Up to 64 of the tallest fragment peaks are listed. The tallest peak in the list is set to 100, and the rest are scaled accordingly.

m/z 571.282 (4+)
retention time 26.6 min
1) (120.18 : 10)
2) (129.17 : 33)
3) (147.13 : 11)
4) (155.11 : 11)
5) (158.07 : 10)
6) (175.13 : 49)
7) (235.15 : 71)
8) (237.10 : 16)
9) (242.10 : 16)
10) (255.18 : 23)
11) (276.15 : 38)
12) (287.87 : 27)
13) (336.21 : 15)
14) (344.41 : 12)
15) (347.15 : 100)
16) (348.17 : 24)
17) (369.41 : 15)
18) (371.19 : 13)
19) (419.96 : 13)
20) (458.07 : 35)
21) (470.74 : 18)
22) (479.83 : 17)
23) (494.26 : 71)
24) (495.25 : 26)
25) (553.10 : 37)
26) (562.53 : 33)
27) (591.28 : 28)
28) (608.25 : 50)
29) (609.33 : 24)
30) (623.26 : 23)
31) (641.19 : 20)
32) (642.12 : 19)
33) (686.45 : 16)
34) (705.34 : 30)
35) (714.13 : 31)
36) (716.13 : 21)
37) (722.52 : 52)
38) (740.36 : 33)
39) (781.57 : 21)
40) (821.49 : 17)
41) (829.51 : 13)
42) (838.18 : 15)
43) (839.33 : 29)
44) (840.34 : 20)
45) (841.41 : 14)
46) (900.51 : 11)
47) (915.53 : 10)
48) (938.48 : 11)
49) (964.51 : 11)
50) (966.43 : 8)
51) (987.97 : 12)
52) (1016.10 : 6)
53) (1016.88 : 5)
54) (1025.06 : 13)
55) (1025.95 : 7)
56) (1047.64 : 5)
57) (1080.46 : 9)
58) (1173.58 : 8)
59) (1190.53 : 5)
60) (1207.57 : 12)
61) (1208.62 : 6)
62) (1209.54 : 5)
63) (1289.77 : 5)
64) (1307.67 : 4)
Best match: HPGSFDVVHVKDANGNNFATR
Estimated probability: 0.99
Molecular formula: C99H148N32O31
Calculated mass: 2281.0988 Da
Matched intensity: 56%
Bond coverage: 11 of 20
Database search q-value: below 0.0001
Precursor neutral mass: 2281.099 Da
Fragment ions:
120.18,imm(F)
158.07,y1-NH3
175.13,y1
235.15,b2
276.15,y2
347.15,y3
494.26,y4
495.25,y4 iso1
591.28,y5-NH3
608.25,y5
609.33,y5 iso1
623.26,b6-H2O
641.19,b6
686.45,b13-H2O(2+)
705.34,y6-NH3
722.52,y13(2+)
740.36,b7
821.49,y15(2+)
838.18,b16(2+)
839.33,b8
840.34,b8 iso1
964.51,y9
1190.53,y11-NH3
1207.57,y11
1208.62,y11 iso1

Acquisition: Sample from Xenopus laevis. Sample details: material: egg extract; extract: biotinylated H3.3 N-terminal tail peptide pull-down, streptavidin beads. Digest: trypsin. Acquisition details: instrument Orbitrap Fusion, fragmentation HCD. Expect fragment mass errors of up to 0.5 m/z.